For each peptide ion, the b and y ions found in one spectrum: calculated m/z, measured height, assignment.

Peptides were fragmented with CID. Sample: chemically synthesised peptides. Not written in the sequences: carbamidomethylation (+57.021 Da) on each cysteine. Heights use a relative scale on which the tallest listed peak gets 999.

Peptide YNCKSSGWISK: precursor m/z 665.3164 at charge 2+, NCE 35
234.14	219	y2
278.11	156	b2
347.23	156	y3
399.17	31	b7++
438.14	219	b3
492.21	62	b8++
526.76	780	y9++
533.31	62	y4
548.75	31	b9++
566.24	125	b4
583.78	562	y10++
590.33	187	y5
592.26	62	b10++
653.27	156	b5
677.36	281	y6
740.30	62	b6
764.39	999	y7
797.32	62	b7
892.49	437	y8
983.40	187	b8
1052.52	406	y9
1096.49	343	b9
1166.56	31	y10
1183.52	125	b10

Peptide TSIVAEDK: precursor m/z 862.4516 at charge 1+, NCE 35
262.14	160	y2
302.17	160	b3
391.18	250	y3
401.24	180	b4
462.22	999	y4
472.28	170	b5
561.29	929	y5
601.32	180	b6
674.37	320	y6
716.35	330	b7
761.40	140	y7

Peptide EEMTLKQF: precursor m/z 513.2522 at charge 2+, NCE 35
166.09	193	y1
259.09	64	b2
294.14	129	y2
384.21	97	y6++
390.13	290	b3
422.24	999	y3
430.71	64	b7++
448.73	677	y7++
491.18	64	b4
535.32	226	y4
604.26	97	b5
636.37	258	y5
732.36	97	b6
767.41	129	y6
860.42	129	b7

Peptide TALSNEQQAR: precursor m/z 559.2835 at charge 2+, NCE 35
173.09	90	b2
175.12	50	y1
246.16	130	y2
286.18	100	b3
373.21	70	b4
374.21	200	y3
416.70	20	y7++
473.24	999	y8++
487.25	50	b5
502.27	240	y4
508.76	40	y9++
616.29	60	b6
631.32	160	y5
744.35	40	b7
745.36	260	y6
832.39	549	y7
872.41	40	b8
943.45	50	b9
945.47	170	y8

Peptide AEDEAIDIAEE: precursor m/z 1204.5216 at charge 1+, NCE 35
516.19	50	b5
576.25	30	y5
629.28	180	b6
689.34	50	y6
744.30	470	b7
760.37	30	y7
857.39	999	b8
889.41	20	y8
928.43	839	b9
1004.44	20	y9
1057.47	839	b10

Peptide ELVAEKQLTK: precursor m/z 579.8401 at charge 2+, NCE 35
243.13	227	b2
248.16	91	y2
342.20	91	b3
361.24	91	y3
409.24	227	y7++
458.78	954	y8++
489.30	182	y4
515.32	363	y9++
542.28	91	b5
617.40	409	y5
746.44	409	y6
817.48	999	y7
911.52	91	b8
916.55	363	y8
1012.57	136	b9

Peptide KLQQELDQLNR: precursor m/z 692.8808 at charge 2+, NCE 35
242.19	60	b2
289.16	80	y2
323.17	10	y5++
370.24	70	b3
402.25	110	y3
498.30	20	b4
530.30	999	y4
572.29	30	y9++
627.35	70	b5
628.83	80	y10++
645.33	380	y5
740.43	90	b6
758.42	410	y6
855.46	699	b7
887.46	380	y7
983.52	50	b8
1015.52	440	y8
1096.60	70	b9
1143.58	310	y9
1210.64	70	b10
1256.66	310	y10

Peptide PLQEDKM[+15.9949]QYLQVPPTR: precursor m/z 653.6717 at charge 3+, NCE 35
211.14	20	b2
235.64	30	y4++
339.20	60	b3
349.20	10	y6++
373.22	30	y3
405.75	30	y7++
468.25	40	b4
470.27	999	y4
493.73	30	b8++
551.31	20	y9++
569.34	310	y5
575.27	130	b9++
583.27	80	b5
624.82	40	y10++
631.81	410	b10++
688.87	70	y11++
695.84	390	b11++
697.40	430	y6
711.37	40	b6
745.37	769	b12++
746.38	240	y12++
793.90	30	b13++
810.48	190	y7
842.42	20	b14++
858.40	40	b7
874.94	260	y14++
892.95	20	b15++
931.48	50	y15++
973.55	20	y8
986.46	30	b8
1149.52	30	b9
1262.61	30	b10
1489.74	10	b12

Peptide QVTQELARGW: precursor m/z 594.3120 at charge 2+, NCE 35
205.10	95	y1
228.13	242	b2
262.12	147	y2
329.18	63	b3
366.20	11	y6++
418.22	389	y3
430.22	21	y7++
457.24	53	b4
463.76	84	b8++
480.75	168	y8++
489.26	326	y4
492.27	273	b9++
530.28	84	y9++
586.28	662	b5
602.34	242	y5
699.37	147	b6
731.38	263	y6
770.40	200	b7
859.44	242	y7
926.51	442	b8
960.49	999	y8
983.53	168	b9
1059.56	11	y9

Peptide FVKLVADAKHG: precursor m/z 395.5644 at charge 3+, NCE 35
171.10	40	y3++
206.62	999	y4++
213.10	320	y2
247.14	160	b2
264.13	170	y5++
294.20	50	b5++
299.65	300	y6++
329.72	40	b6++
341.19	150	y3
349.19	120	y7++
375.24	130	b3
387.23	190	b7++
405.73	60	y8++
412.23	190	y4
422.75	20	b8++
469.77	999	y9++
486.80	50	b9++
488.32	140	b4
519.31	290	y10++
527.26	519	y5
555.33	90	b10++
587.39	160	b5
598.29	260	y6
658.43	80	b6
697.36	70	y7
773.46	290	b7
810.45	60	y8
844.49	10	b8

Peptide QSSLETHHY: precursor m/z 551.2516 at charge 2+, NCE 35
319.14	666	y2
443.71	333	y7++
460.71	666	b8++
557.25	666	y4
686.29	999	y5
886.41	666	y7

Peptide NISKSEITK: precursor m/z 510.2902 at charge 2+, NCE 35
228.13	140	b2
248.16	40	y2
315.17	30	b3
361.24	60	y3
396.73	110	y7++
443.26	10	b4
453.27	120	y8++
490.29	20	y4
577.32	180	y5
659.34	40	b6
705.41	110	y6
772.42	40	b7
792.45	999	y7
873.47	60	b8

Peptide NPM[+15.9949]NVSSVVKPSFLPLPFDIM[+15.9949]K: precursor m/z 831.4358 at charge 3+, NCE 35
359.14	22	b3
407.23	22	y3
440.24	33	y7++
473.18	22	b4
488.76	44	y8++
536.78	11	b10++
545.30	33	y9++
572.25	66	b5
585.30	11	b11++
618.84	22	y10++
628.82	22	b12++
659.28	55	b6
669.33	33	y5
702.35	44	b13++
710.88	121	y12++
746.31	66	b7
758.90	121	b14++
766.38	187	y6
774.93	110	y13++
807.42	44	b15++
845.38	55	b8
863.96	33	b16++
874.00	22	y15++
879.46	33	y7
912.49	44	b17++
917.51	66	y16++
944.45	88	b9
961.03	274	y17++
976.52	351	y8
986.02	22	b18++
1010.56	77	y18++
1043.54	33	b19++
1067.58	121	y19++
1072.55	33	b10
1089.60	999	y9
1100.08	22	b20++
1141.10	66	y20++
1173.60	33	b21++
1420.75	66	y12
1516.78	33	b14

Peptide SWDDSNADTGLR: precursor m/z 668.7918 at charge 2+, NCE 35
274.12	350	b2
288.20	20	y2
345.22	110	y3
389.15	180	b3
417.21	10	y8++
446.27	230	y4
504.17	120	b4
532.24	30	y10++
561.30	360	y5
591.20	90	b5
625.28	90	y11++
632.34	250	y6
705.25	40	b6
746.38	230	y7
776.28	110	b7
833.41	280	y8
891.31	110	b8
948.44	300	y9
992.36	60	b9
1049.38	10	b10
1063.47	999	y10
1162.46	50	b11